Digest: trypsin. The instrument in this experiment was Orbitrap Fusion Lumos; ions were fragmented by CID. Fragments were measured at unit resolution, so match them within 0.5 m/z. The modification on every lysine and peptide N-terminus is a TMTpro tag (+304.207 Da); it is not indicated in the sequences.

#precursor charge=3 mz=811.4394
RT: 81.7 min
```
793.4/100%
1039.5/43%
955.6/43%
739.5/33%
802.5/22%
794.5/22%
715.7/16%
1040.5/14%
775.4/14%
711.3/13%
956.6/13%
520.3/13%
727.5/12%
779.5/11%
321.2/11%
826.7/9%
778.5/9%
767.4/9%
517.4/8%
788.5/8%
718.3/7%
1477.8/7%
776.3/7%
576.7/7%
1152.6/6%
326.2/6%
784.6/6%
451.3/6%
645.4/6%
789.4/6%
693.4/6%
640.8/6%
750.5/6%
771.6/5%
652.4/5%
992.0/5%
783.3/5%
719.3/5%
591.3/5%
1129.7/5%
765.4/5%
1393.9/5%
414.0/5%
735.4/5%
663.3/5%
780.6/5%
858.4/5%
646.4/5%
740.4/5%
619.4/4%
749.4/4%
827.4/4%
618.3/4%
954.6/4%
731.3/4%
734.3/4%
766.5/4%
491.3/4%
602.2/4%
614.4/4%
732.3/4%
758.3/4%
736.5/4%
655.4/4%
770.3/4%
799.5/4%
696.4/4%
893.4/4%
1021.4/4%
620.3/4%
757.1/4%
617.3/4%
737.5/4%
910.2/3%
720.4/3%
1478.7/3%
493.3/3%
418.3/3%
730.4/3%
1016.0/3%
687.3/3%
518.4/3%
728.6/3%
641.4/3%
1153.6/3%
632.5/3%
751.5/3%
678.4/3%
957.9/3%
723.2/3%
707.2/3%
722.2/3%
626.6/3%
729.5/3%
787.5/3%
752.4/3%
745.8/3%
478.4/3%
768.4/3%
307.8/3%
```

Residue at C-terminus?
Arginine, symbol R.

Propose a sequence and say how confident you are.
- IVPIVEPEVLPDGDHDLDR	confident

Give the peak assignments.
mz,ion
517.4,b2
520.3,y9++
614.4,b3
655.4,y5
727.5,b4
728.6,b4 13C
739.5,y13++
826.7,b5
955.6,b6
956.6,b6 13C
1039.5,y9
1040.5,y9 13C
1129.7,b18++
1152.6,y10
1153.6,y10 13C
1393.9,b10
1477.8,y13
1478.7,y13 13C

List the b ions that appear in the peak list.
b2, b3, b4, b5, b6, b10 and b18.

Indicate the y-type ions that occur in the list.
y5, y9, y10 and y13.